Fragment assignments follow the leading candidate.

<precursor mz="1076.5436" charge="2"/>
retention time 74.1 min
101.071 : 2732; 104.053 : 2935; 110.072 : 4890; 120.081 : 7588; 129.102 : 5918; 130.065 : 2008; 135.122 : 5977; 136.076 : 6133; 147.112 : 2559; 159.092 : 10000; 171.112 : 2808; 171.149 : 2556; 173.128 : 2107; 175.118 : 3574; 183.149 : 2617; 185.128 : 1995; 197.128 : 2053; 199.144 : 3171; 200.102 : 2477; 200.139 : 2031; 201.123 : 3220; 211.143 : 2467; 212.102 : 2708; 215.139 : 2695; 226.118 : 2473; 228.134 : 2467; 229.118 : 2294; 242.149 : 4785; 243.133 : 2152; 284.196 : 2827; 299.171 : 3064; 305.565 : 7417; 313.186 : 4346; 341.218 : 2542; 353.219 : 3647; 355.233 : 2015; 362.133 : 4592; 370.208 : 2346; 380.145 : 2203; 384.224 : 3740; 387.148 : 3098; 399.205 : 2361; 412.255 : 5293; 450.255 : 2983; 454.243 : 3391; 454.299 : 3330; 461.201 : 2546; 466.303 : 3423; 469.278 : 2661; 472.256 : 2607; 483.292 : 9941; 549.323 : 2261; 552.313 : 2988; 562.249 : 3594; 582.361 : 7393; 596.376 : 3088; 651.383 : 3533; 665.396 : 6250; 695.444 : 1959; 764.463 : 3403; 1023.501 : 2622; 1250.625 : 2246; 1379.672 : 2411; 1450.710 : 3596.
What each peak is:
y1 +K: 147.112
y4 +TTT: 450.255
y5 +V: 549.323
y9: 1023.501
y11 +NL: 1250.625
y12 +E: 1379.672
y13 +A: 1450.710
b2 +VV: 199.144
b4 +WS: 472.256
y1-H2O: 129.102
b4-H2O: 454.243
a2: 171.149
imm. M: 104.053
imm. W: 159.092
Best candidate: VVWSMVAENLEECIVTTTK
Estimated confidence: fairly high
Molecular formula: C94H154N22O31S2; Calculated monoisotopic mass: 2151.0592 Da; Precursor error: +6.3 ppm; Protein match: Titin (Ttn, A2ASS6); Position in protein: 28800-28818; Protein's organism: Mus musculus; Neutral mass: 2151.073 Da

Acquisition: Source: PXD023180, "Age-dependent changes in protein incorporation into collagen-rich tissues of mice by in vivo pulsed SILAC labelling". Material from Mus musculus was analysed. Male mice were fed a heavy-lysine SILAC diet for 3-week pulses at different ages (weaning to 7 weeks, with or without a 3-week light chase; 12–15 weeks; 42–45 weeks). The study measured new protein incorporation into cartilage, bone, skin and plasma to follow proteome turnover during skeletal growth and ageing. The sample: treatment: pulsed SILAC heavy lysine diet. The peptides come from proteins digested with trypsin. Precursor fragmentation: HCD.